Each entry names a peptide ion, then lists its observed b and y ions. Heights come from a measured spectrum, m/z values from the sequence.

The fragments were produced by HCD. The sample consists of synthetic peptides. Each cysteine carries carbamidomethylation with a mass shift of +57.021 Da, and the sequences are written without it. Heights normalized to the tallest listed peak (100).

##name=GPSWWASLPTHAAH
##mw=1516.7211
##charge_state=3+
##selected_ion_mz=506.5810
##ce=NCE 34
  peak 633.310 100 (y6)
  peak 317.159 57 (y6 2+)
  peak 156.077 54 (y1)
  peak 155.081 43 (b2)
  peak 435.210 26 (y4)
  peak 242.114 25 (b3)
  peak 833.426 24 (y8)
  peak 904.464 22 (y9)
  peak 536.258 20 (y5)
  peak 298.151 19 (y3)
  peak 227.114 16 (y2)
  peak 746.394 10 (y7)
  peak 1090.543 9 (y10)
  peak 373.701 8 (y7 2+)
  peak 218.109 7 (y4 2+)
  peak 452.735 7 (y9 2+)
  peak 545.775 5 (y10 2+)
  peak 268.632 4 (y5 2+)
  peak 428.193 4 (b4)
  peak 614.272 2 (b5)
  peak 685.309 2 (b6)
  peak 772.341 2 (b7)
  peak 682.331 1 (y12 2+)

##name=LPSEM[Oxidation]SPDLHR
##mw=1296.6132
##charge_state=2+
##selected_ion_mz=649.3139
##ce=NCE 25
  peak 592.772 100 (y10 2+)
  peak 1087.484 27 (y9)
  peak 724.374 13 (y6)
  peak 544.245 12 (y9 2+)
  peak 637.342 11 (y5)
  peak 175.119 10 (y1)
  peak 425.262 10 (y3)
  peak 871.409 10 (y7)
  peak 873.366 10 (b8)
  peak 211.144 7 (b2)
  peak 1123.509 6 (b10)
  peak 574.254 5 (b5)
  peak 661.286 5 (b6)
  peak 1000.452 5 (y8)
  peak 312.178 4 (y2)
  peak 427.219 4 (b4)
  peak 500.729 4 (y8 2+)

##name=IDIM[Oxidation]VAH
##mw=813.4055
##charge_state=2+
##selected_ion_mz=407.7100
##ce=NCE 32
  peak 156.077 100 (y1)
  peak 227.114 60 (y2)
  peak 473.218 29 (y4)
  peak 229.118 27 (b2)
  peak 326.182 27 (y3)
  peak 701.329 27 (y6)
  peak 586.302 15 (y5)
  peak 293.655 6 (y5 2+)
  peak 342.202 4 (b3)

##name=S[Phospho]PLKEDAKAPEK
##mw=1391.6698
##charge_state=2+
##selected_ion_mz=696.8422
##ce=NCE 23
  peak 613.343 100 (y11 2+)
  peak 564.817 65 (y10 2+)
  peak 373.208 30 (y3)
  peak 444.245 19 (y4)
  peak 1020.476 18 (b9)
  peak 643.377 17 (y6)
  peak 887.447 17 (y8)
  peak 750.307 16 (b6)
  peak 623.789 14 (b11 2+)
  peak 949.439 12 (b8)
  peak 1015.542 11 (y9)
  peak 378.142 10 (b3)
  peak 506.237 6 (b4)
  peak 572.340 6 (y5)
  peak 508.275 5 (y9 2+)
  peak 758.404 5 (y7)
  peak 1246.572 5 (b11)
  peak 147.113 3 (y1)

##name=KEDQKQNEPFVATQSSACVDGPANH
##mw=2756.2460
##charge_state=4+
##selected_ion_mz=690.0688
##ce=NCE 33
  peak 610.258 100 (y6)
  peak 495.231 97 (y5)
  peak 156.077 61 (y1)
  peak 672.333 51 (b11 2+)
  peak 707.852 47 (b12 2+)
  peak 622.799 40 (b10 2+)
  peak 709.326 39 (y7)
  peak 438.210 34 (y4)
  peak 270.120 33 (y2)
  peak 869.357 27 (y8)
  peak 758.376 24 (b13 2+)
  peak 822.405 14 (b14 2+)
  peak 341.157 13 (y3)
  peak 435.182 13 (y8 2+)
  peak 501.230 12 (b4)
  peak 940.394 12 (y9)
  peak 1000.469 12 (b8)
  peak 373.172 11 (b3)
  peak 505.919 11 (b13 3+)
  peak 500.738 9 (b8 2+)
  peak 629.325 8 (b5)
  peak 219.608 6 (y4 2+)
  peak 549.265 6 (b9 2+)
  peak 865.921 6 (b15 2+)
  peak 1114.458 6 (y11)
  peak 355.167 5 (y7 2+)
  peak 1027.426 5 (y10)
  peak 909.437 4 (b16 2+)
  peak 944.955 4 (b17 2+)
  peak 248.119 3 (y5 2+)
  peak 472.237 3 (b12 3+)
  peak 577.616 3 (b15 3+)
  peak 757.384 3 (b6)
  peak 1343.659 3 (b11)
  peak 258.145 2 (b2)
  peak 448.558 2 (b11 3+)
  peak 470.701 2 (y9 2+)
  peak 1024.971 2 (b18 2+)
  peak 1244.574 2 (b23 2+)
  peak 1414.696 2 (b12)

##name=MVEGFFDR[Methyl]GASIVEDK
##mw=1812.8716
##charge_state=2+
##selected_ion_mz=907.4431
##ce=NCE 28
  peak 262.140 100 (y2)
  peak 1423.704 74 (b13)
  peak 391.182 65 (y3)
  peak 490.251 47 (y4)
  peak 1552.746 45 (b14)
  peak 147.113 43 (y1)
  peak 1324.635 43 (b12)
  peak 1667.773 39 (b15)
  peak 231.116 37 (b2)
  peak 727.867 36 (y13 2+)
  peak 792.389 36 (y14 2+)
  peak 988.542 34 (y9)
  peak 818.425 23 (y8)
  peak 1211.551 13 (b11)
  peak 1124.519 11 (b10)
  peak 360.159 9 (b3)
  peak 606.279 9 (b11 2+)
  peak 826.344 7 (b7)

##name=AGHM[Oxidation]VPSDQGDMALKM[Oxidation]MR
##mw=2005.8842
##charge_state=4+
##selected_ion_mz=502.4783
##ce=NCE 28
  peak 512.229 100 (b5)
  peak 534.754 88 (y9 2+)
  peak 598.783 43 (y10 2+)
  peak 656.296 42 (y11 2+)
  peak 699.812 38 (y12 2+)
  peak 413.160 34 (b4)
  peak 499.228 30 (y13 3+)
  peak 448.729 27 (y7 2+)
  peak 305.144 21 (b6 2+)
  peak 291.149 20 (y4 2+)
  peak 581.290 19 (y4)
  peak 453.195 16 (y3)
  peak 694.374 16 (y5)
  peak 748.339 16 (y13 2+)
  peak 406.174 14 (b8 2+)
  peak 696.313 13 (b7)
  peak 765.411 13 (y6)
  peak 175.119 12 (y1)
  peak 506.243 11 (y8 2+)
  peak 266.125 10 (b3)
  peak 348.660 9 (b7 2+)
  peak 383.209 9 (y6 2+)
  peak 811.340 8 (b8)
  peak 256.618 7 (b5 2+)
  peak 896.451 7 (y7)
  peak 347.691 4 (y5 2+)
  peak 129.066 3 (b2)
  peak 1068.500 3 (y9)
  peak 498.714 2 (b10 2+)

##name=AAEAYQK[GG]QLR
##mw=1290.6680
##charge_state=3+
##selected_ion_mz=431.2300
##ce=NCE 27
  peak 658.399 100 (y4)
  peak 416.262 73 (y3)
  peak 475.264 71 (y6 2+)
  peak 143.081 67 (b2)
  peak 786.458 67 (y5)
  peak 175.119 58 (y1)
  peak 288.203 41 (y2)
  peak 510.783 40 (y7 2+)
  peak 272.124 29 (b3)
  peak 949.521 28 (y6)
  peak 610.823 27 (y9 2+)
  peak 575.304 23 (y8 2+)
  peak 393.733 22 (y5 2+)
  peak 329.703 16 (y4 2+)
  peak 1020.559 12 (y7)
  peak 343.161 9 (b4)
  peak 506.225 4 (b5)

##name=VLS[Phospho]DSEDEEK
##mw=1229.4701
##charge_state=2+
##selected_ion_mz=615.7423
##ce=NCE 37
  peak 736.300 100 (y6)
  peak 276.155 73 (y2)
  peak 520.225 71 (y4)
  peak 147.113 54 (y1)
  peak 851.326 45 (y7)
  peak 213.160 42 (b2)
  peak 405.198 35 (y3)
  peak 649.268 27 (y5)
  peak 1018.325 17 (y8)
  peak 380.158 7 (b3)

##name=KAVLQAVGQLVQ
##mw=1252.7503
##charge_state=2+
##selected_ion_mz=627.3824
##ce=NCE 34
  peak 147.076 100 (y1)
  peak 895.536 38 (b9)
  peak 246.145 31 (y2)
  peak 1008.620 29 (b10)
  peak 710.456 21 (b7)
  peak 611.388 14 (b6)
  peak 1107.688 10 (b11)
  peak 540.350 8 (b5)
  peak 767.477 7 (b8)
  peak 448.272 6 (b9 2+)
  peak 299.208 5 (b3)
  peak 412.292 5 (b4)
  peak 504.814 5 (b10 2+)
  peak 355.732 4 (b7 2+)
  peak 384.242 3 (b8 2+)
  peak 306.197 2 (b6 2+)
  peak 200.139 1 (b2)
  peak 359.229 1 (y3)